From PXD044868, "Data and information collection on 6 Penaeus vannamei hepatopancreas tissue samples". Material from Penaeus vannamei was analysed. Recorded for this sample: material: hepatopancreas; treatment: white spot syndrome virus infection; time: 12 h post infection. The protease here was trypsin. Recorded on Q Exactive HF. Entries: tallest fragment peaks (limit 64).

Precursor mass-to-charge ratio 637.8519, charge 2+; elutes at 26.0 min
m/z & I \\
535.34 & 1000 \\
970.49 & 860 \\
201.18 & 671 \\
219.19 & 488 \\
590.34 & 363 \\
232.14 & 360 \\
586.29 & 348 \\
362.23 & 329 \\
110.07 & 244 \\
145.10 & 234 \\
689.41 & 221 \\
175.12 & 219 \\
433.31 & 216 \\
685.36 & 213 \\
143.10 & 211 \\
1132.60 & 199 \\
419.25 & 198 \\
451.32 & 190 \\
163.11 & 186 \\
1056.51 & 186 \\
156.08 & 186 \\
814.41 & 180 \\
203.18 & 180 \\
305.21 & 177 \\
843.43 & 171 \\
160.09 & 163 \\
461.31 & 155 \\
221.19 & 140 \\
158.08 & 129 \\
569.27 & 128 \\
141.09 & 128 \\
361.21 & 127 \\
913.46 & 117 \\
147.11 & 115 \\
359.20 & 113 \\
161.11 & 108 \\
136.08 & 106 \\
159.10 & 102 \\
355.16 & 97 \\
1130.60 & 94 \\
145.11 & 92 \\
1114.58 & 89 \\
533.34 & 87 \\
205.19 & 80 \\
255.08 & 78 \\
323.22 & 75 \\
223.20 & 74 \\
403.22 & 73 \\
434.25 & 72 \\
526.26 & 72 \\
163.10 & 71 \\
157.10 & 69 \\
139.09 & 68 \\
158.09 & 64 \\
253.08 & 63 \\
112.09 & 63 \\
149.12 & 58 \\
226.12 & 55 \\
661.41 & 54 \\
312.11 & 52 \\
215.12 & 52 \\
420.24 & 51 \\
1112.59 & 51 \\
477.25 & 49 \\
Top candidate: [+304.2054]-GVEVPGAEGR, probability 0.99
Formula: C47[13C]7H91N16[15N]O18
Calculated mass: 1273.6933 Da
Error: -3.2 ppm
Matched intensity: 28%
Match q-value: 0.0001
Precursor neutral mass: 1273.689 Da
Cleavage: one end was not made by the enzyme
Matched peaks: 112.09 [imm R-NH3], 158.09 [y1-NH3], 175.12 [y1], 215.12 [y2-NH3], 226.12 [internal PGA], 232.14 [y2], 355.16 [internal PGAE], 362.23 [b1], 433.31 [a2], 461.31 [b2], 569.27 [y6-NH3], 586.29 [y6], 590.34 [b3], 685.36 [y7], 689.41 [b4], 814.41 [y8], 913.46 [y9]